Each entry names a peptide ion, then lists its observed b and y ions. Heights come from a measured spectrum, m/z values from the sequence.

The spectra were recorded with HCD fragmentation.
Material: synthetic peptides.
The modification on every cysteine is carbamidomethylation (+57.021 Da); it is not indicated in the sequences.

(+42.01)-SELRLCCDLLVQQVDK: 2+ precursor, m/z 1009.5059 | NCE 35
130.0499 4 b1
147.1128 33 y1
262.1397 51 y2
361.2082 29 y3
489.2667 16 y4
528.2776 19 b4
538.7286 9 b8++
595.2706 12 b9++
617.3253 14 y5
641.3617 7 b5
716.3937 10 y6
801.3923 11 b6
942.5618 8 y8
944.9846 15 y15++
961.4230 6 b7
1076.4500 100 b8
1189.5341 52 b9
1302.6180 55 b10
1401.6865 39 b11
1529.7451 23 b12

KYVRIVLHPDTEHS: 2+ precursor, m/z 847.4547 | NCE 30
243.1088 51 y2
372.1514 7 y3
473.1991 22 y4
505.3189 6 b8++
547.3351 6 b4
553.8453 1 b9++
588.2260 5 y5
611.3588 10 b10++
660.4191 3 b5
661.8826 5 b11++
685.2787 87 y6
701.8755 2 y12++
726.4039 37 b12++
759.4875 11 b6
783.4072 6 y13++
794.9333 67 b13++
822.3376 17 y7
872.5717 28 b7
935.4218 6 y8
1009.6306 100 b8
1034.4901 2 y9
1106.6833 2 b9
1147.5742 2 y10
1221.7102 18 b10
1322.7579 2 b11
1451.8005 11 b12

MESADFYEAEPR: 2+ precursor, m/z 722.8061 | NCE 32
175.1190 28 y1
261.0904 75 b2
272.1717 100 y2
348.1224 23 b3
401.2143 10 y3
472.2514 34 y4
534.1865 8 b5
601.2940 44 y5
764.3574 63 y6
911.4258 60 y7
1026.4528 47 y8
1097.4899 28 y9
1184.5219 86 y10
1313.5645 15 y11